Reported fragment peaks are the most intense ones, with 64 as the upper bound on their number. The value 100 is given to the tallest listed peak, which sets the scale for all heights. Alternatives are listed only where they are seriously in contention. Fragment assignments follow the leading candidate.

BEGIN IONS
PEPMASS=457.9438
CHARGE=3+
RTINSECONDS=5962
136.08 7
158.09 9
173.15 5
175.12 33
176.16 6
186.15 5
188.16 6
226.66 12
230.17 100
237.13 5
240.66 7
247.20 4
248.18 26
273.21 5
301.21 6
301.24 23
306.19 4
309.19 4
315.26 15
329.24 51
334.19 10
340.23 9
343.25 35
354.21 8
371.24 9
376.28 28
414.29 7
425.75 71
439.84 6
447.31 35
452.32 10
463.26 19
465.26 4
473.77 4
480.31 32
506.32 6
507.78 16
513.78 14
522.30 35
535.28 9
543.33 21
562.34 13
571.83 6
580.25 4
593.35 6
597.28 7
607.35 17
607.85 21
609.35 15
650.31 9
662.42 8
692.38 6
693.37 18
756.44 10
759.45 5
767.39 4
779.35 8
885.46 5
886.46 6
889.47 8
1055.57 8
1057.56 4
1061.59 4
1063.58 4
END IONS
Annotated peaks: intact tag = 230.17; b1 = 329.24; y2 = 447.31; y7++ = 522.30; y1 = 376.28; a1 = 301.24; b6++ = 463.26; y4 = 693.37; y7-NH3++ = 513.78; y3 = 562.34; b4++ = 340.23; b4-NH3 = 662.42; internal PPRMD = 597.28; y6-NH3++ = 465.26; y6++ = 473.77
Top candidate: (tmt)-VPPRMDAK(tmt) (confidence 0.99)
Monoisotopic mass: 1370.8110 Da | Precursor error: -1.0 ppm | Protein's organism: Homo sapiens | Neutral mass: 1370.810 Da

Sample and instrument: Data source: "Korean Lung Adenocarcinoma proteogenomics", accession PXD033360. The biological material was derived from Homo sapiens. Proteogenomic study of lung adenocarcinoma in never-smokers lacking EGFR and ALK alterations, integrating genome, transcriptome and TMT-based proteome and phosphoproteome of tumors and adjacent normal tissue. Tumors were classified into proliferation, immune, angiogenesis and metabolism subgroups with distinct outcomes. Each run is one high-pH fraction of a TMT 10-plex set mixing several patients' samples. Sample details: material: lung tissue; clinical group: never-smoker lung adenocarcinoma without EGFR or ALK alteration; extract: tryptic peptides, high-pH reversed-phase fraction, global proteome; fraction: 11. The enzyme used for digestion was trypsin. Instrument and fragmentation method: Q Exactive, HCD.